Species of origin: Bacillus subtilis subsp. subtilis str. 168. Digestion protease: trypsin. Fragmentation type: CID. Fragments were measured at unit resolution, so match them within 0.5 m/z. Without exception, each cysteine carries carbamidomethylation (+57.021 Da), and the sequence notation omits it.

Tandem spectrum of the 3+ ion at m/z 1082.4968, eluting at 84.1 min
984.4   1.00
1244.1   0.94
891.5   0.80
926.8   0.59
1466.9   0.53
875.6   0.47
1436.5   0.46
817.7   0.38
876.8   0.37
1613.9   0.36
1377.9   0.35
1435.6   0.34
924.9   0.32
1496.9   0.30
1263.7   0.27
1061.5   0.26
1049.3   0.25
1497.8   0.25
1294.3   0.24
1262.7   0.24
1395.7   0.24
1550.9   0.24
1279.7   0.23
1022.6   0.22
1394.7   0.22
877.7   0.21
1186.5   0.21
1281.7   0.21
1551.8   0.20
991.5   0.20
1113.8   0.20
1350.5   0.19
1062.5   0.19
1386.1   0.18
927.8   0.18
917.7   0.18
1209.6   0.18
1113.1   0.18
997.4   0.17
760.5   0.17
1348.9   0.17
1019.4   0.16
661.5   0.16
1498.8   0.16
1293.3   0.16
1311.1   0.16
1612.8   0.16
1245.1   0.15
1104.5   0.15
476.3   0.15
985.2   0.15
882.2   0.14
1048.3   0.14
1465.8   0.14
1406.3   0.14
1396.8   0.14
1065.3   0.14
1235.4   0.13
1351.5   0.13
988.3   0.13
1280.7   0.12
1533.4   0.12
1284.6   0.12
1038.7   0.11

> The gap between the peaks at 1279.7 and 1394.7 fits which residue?
Difference 115.0, in line with aspartate (D) (residue mass 115.0).

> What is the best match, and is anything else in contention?
VGTYEGRNANFTGEHFADQEFDVNAVTEK
Match confidence: 99%

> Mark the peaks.
984.4 = b18²⁺, 926.8 = b17²⁺, 875.6 = y8 or y15²⁺, 817.7 = b15²⁺, 1496.9 = b14, 1497.8 = b14+i, 1262.7 = y11-NH3, 1279.7 = y11, 1022.6 = y9, 1394.7 = y12, 1186.5 = b21²⁺, 1350.5 = b24²⁺, 1386.1 = b25²⁺, 917.7 = b17-H2O²⁺, 1209.6 = b11, 760.5 = y7, 1348.9 = y24²⁺, 1019.4 = y18²⁺, 661.5 = y6, 1293.3 = b23²⁺, 1612.8 = y14, 476.3 = y4, 882.2 = b16-H2O²⁺, 1048.3 = b19²⁺, 1465.8 = y13, 1280.7 = y11+i